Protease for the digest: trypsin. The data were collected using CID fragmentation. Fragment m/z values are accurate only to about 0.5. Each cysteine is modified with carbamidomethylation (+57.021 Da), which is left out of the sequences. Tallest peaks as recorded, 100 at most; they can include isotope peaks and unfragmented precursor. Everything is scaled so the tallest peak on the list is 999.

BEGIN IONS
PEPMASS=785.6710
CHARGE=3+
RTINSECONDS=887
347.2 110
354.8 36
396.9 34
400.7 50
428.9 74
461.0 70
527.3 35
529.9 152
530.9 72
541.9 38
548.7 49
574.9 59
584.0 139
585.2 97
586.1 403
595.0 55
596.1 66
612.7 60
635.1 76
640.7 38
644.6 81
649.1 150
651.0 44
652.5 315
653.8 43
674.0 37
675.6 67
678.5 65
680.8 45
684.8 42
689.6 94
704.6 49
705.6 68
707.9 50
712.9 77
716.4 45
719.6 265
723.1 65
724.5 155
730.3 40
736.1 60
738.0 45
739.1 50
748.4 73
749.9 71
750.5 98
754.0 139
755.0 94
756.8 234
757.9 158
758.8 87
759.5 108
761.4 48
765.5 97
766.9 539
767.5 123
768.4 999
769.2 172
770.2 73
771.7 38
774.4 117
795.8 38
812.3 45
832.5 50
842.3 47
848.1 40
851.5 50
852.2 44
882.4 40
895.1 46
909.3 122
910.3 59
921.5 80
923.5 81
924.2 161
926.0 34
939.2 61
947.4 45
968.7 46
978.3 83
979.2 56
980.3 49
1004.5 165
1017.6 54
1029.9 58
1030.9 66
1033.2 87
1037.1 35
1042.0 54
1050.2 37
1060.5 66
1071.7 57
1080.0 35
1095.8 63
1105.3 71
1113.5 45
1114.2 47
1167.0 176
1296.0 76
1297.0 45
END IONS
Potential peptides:
  AEAEHDRDQDEPNKEEDAEK: 99%
Modifications: none
Mass error: +0.7 ppm
Share of listed intensity explained: 18%
Backbone bonds with an ion: 7 of 19
Peaks accounted for:
347.2  y3
848.1  y7
909.3  y15²⁺
978.3  y16²⁺
924.2  b8
584.0  b10²⁺
649.1  b11²⁺
754.0  b13²⁺
586.1  y10-H2O²⁺ or y10-NH3²⁺
652.5  y11²⁺ or y16³⁺